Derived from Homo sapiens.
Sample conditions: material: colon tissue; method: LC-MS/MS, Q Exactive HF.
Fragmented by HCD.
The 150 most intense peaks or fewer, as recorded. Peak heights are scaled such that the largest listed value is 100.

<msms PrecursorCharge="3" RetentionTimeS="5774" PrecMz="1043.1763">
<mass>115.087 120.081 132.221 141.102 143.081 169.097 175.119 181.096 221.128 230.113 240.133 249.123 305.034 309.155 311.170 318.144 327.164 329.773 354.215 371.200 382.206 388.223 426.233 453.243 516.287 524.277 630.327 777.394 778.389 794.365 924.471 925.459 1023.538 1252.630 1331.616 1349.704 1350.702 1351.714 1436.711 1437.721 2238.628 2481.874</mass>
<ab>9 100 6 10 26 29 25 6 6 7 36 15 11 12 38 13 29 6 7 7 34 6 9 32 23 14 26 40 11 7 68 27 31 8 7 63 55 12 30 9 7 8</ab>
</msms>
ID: AAAPAAASGPNQMSFTFASPTQVFFNGANVR (firm)
PTMs: none | Molecular formula: C139H207N39O42S | Mass error: +2.8 ppm | Explained intensity: 87% | Cleavages seen: 15 of 30 | Taxon: Homo sapiens | Order not shown by the fragments: A3-P4, S8-A18, T21-Q22, G27-A28, N29-V30
Peak labels:
115.087 → a2
120.081 → immonium F
141.102 → AP-CO internal
143.081 → b2
169.097 → AP internal
175.119 → y1
221.128 → FT-CO internal
230.113 → TQ internal
240.133 → AAP internal
249.123 → FT internal
309.155 → PTQ-H2O internal
311.170 → b4
327.164 → PTQ internal
371.200 → y3-NH3
382.206 → b5
388.223 → y3
426.233 → PTQV internal
453.243 → b6
516.287 → y5
524.277 → b7
630.327 → y6
777.394 → y7
924.471 → y8
1023.538 → y9
1252.630 → y11
1349.704 → y12
1350.702 → y12 iso1
1351.714 → y12 iso2
1436.711 → y13
1437.721 → y13 iso1